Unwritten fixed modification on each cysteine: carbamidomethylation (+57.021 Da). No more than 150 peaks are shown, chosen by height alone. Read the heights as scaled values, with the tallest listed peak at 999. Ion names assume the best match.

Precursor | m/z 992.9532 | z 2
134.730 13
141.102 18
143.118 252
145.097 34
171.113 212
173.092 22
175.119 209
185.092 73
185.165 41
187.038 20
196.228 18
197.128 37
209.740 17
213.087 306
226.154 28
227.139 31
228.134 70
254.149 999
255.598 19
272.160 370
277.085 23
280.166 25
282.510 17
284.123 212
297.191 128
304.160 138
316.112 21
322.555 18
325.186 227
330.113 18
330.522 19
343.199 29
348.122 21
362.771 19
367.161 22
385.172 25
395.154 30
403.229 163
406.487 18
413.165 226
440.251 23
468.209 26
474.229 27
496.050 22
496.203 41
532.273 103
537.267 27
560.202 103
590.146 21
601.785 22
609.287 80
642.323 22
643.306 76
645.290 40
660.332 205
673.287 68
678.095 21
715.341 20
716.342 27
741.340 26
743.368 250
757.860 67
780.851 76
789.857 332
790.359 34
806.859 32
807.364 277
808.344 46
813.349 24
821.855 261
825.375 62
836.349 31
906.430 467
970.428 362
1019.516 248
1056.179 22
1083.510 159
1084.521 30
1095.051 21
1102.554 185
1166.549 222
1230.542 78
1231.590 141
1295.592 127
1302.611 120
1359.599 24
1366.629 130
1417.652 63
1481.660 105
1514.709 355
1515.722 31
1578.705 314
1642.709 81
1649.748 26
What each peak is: 175.119 y1 +R, 304.160 y2 +E, 403.229 y3 +V, 532.273 y4 +E, 660.332 y5 +Q, 807.364 y6 +M[Oxidation], 970.428 y7 +Y, 1083.510 y8 +L, 1230.542 y9 +M[Oxidation], 1359.599 y10 +E, 1642.709 y13 +PDA, 821.855 y13^2+, 171.113 b2 +GL, 272.160 b3 +T, 343.199 b4 +A, 440.251 b5 +P, 642.323 y5-18, 643.306 y5-17, 743.368 y6-64, 906.430 y7-64, 1019.516 y8-64, 1166.549 y9-64, 1295.592 y10-64, 1366.629 y11-64, 1481.660 y12-64, 1578.705 y13-64, 789.857 y13-64^2+, 813.349 y13-17^2+, 1649.748 y14-64, 254.149 b3-18, 325.186 b4-18, 537.267 b6-18, 143.118 a2, 145.097 int. TA-28, 173.092 int. TA, 185.092 int. PD-28, 213.087 int. PD, 277.085 int. EM[Oxidation], 284.123 int. APD, 316.112 int. DAE, 330.113 int. AEM[Oxidation]-18, 348.122 int. AEM[Oxidation], 385.172 int. TAPD, 413.165 int. PDAE, 560.202 int. PDAEM[Oxidation], 673.287 int. PDAEM[Oxidation]L, 790.359 y13-64^2+ 13C, 1084.521 y8 13C
Possible sequences:
1. GLTAPDAEM[Oxidation]LYM[Oxidation]QEVER | 99%
Theoretical neutral mass: 1983.8918 Da; Precursor mass error: +0.0 ppm; Explained intensity: 78%; Cleavages seen: 14 of 16; Protein match: Tyrosine-protein phosphatase non-receptor type 21 (PTPN21, Q16825); Residues: 197-213; Species: Homo sapiens; Neutral mass: 1983.892 Da

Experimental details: The proteins were cleaved with trypsin. Data acquired on Orbitrap Fusion.